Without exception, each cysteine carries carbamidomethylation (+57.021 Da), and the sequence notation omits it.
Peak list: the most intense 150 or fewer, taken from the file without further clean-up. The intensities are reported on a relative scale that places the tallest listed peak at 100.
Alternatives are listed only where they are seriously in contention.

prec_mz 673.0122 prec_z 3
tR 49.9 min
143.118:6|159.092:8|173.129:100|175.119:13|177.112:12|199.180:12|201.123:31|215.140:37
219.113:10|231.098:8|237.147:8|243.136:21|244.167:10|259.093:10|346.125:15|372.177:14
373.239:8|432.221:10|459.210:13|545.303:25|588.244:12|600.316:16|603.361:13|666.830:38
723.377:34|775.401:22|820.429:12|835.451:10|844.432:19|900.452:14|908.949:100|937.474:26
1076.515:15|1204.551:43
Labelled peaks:
173.129	a2
908.949	y14^2
1204.551	y9
666.830	y10^2
215.140	int(EI-CO)
723.377	y11^2
201.123	b2
545.303	y4
775.401	y6
243.136	int(EI)
844.432	y13^2
900.452	y14-NH3^2
372.177	int(EEI)
459.210	b4
175.119	y1
432.221	y3
259.093	int(EE)
231.098	int(TE)
159.092	imm(W)
ID: TVEEIIKEWNTELQER
Reliability: 0.99
Calculated monoisotopic mass: 2016.0164 Da
Bond coverage: 10 of 15
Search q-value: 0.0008

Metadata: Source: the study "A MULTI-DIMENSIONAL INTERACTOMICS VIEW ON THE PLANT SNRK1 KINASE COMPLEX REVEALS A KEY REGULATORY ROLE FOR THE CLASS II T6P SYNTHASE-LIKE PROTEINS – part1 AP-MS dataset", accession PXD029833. The biological source of the sample is Arabidopsis thaliana. Proteins were cut into peptides with trypsin.